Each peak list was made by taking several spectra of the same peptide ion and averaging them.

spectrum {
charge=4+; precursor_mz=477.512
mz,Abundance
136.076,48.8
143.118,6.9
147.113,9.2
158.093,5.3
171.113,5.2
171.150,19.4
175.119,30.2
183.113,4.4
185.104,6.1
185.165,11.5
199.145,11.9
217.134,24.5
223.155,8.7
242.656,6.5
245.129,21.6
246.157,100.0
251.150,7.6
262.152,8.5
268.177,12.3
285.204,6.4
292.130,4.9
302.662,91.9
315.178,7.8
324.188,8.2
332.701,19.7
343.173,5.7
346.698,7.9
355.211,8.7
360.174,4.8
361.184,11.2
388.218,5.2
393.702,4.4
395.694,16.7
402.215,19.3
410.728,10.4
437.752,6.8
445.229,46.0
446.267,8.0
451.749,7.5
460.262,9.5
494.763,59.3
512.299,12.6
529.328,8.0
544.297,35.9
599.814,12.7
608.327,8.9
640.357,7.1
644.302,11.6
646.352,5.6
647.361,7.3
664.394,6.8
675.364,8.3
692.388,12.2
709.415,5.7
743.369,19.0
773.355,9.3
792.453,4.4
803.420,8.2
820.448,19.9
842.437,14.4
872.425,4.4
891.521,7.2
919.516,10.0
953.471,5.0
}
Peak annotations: 175.119: y1 +R | 246.157: y2 +A | 361.184: y3 +N(deam) | 302.662: y5++ +SR | 360.174: y6++ +D | 395.694: y7++ +A | 445.229: y8++ +V | 494.763: y9++ +V | 544.297: y10++ +V | 608.327: y11++ +Q | 285.204: b2 +KR | 529.328: b4 +PF | 692.388: b5 +Y | 346.698: b5++ | 820.448: b6 +Q | 410.728: b6++ | 919.516: b7 +V | 460.262: b7++ | 158.093: y1-NH3 | 343.173: y3-H2O | 773.355: y7-NH3 | 872.425: y8-NH3 | 599.814: y11-NH3++ | 268.177: b2-NH3 | 512.299: b4-NH3 | 675.364: b5-NH3 | 803.420: b6-NH3 | 402.215: b6-NH3++ | 451.749: b7-NH3++ | 664.394: a5 | 792.453: a6 | 891.521: a7 | 143.118: internal VA-CO | 171.113: internal VA | 171.150: internal VV-CO | 199.145: internal VV | 217.134: internal PF-CO | 245.129: internal PF | 292.130: internal YQ | 136.076: imm(Y)
Proposed peptide: KRPFYQVVVADSRN(deam)AR
P(correct): 99%
Elemental formula: C84H135N27O24; Explained intensity: 79%; Cleavages seen: 12 of 15; Protein match: Small ribosomal subunit protein bS16 (rpsP, P0A7T3); Location: 13-28; Organism: Escherichia coli

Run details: Taxonomy: Escherichia coli. Fragmentation: HCD.